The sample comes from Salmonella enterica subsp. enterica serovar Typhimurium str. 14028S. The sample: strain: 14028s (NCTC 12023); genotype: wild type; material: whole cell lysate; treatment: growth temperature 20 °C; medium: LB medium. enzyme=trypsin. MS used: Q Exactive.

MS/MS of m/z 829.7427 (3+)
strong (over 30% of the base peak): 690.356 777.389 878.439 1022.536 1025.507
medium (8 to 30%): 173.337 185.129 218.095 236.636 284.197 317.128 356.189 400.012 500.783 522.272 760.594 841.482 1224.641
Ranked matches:
  IAVLITDEFEDSEFTSPAAEFR, 90%
Formula: C112H167N25O39 | Theoretical neutral mass: 2486.1853 Da | Bond coverage: 7 of 21 | Precursor neutral mass: 2486.206 Da
Identified fragments: 185.129 (b(2)) | 284.197 (b(3)) | 522.272 (y(4)) | 690.356 (y(6)) | 777.389 (y(7)) | 878.439 (y(8)) | 1025.507 (y(9))